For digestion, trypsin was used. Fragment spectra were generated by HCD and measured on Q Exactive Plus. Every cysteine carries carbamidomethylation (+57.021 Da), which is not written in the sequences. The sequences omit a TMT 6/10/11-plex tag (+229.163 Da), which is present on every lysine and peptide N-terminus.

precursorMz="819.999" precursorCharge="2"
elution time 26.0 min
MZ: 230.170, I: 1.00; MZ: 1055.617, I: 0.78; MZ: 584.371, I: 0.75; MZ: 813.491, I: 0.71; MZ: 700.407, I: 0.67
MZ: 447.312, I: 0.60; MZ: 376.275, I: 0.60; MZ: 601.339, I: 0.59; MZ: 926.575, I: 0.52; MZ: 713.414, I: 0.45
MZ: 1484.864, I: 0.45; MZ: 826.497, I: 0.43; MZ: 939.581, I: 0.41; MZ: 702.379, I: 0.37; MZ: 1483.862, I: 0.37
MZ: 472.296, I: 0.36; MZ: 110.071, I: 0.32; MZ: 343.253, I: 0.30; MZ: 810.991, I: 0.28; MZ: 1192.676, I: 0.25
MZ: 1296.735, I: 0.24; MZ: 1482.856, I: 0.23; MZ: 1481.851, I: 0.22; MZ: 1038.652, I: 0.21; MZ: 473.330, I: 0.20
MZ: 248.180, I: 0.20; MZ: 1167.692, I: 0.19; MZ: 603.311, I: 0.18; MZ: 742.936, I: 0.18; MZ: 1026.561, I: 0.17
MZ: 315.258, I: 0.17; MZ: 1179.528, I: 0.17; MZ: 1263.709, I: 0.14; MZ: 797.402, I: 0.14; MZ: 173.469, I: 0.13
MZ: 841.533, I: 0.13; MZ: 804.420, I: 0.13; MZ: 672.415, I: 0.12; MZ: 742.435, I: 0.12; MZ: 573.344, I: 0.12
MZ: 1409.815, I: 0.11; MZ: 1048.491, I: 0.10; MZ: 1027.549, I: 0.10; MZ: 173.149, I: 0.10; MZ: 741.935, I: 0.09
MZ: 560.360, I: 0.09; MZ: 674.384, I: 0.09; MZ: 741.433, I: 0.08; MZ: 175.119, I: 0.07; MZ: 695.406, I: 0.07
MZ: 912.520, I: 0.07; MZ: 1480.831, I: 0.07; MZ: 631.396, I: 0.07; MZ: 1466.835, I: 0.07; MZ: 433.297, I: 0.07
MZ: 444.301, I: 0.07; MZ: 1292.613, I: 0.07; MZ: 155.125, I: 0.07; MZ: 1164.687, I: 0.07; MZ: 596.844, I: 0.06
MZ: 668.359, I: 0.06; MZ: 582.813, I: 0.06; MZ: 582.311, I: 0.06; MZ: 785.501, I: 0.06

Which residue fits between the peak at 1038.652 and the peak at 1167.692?
The gap is 129.040, which matches glutamate (E), residue mass 129.043.

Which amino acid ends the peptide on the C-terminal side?
Lysine, i.e. K.

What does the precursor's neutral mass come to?
(m/z − 1.00728) × 2 = 1637.983 Da.

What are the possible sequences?
1. LEEVLLEHAK: 0.90

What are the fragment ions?
- imm H, 110.071
- cleaved tag, 230.170
- a1, 315.258
- b1, 343.253
- y1, 376.275
- a2, 444.301
- y2, 447.312
- b2, 472.296
- a3, 573.344
- y3, 584.371
- b8^2, 596.844
- b3, 601.339
- a4, 672.415
- y4-H2O, 695.406
- b4, 700.407
- y4, 713.414
- a5, 785.501
- parent-H2O^2, 810.991
- b5, 813.491
- y5, 826.497
- b6, 926.575
- y6, 939.581
- y7, 1038.652
- b7, 1055.617
- a8, 1164.687
- y8, 1167.692
- b8, 1192.676
- b9, 1263.709
- y9, 1296.735

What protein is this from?
Putative farnesyl pyrophosphate protein (CTHT_0028580, G0S7R8, Chaetomium thermophilum), residues 17 to 26.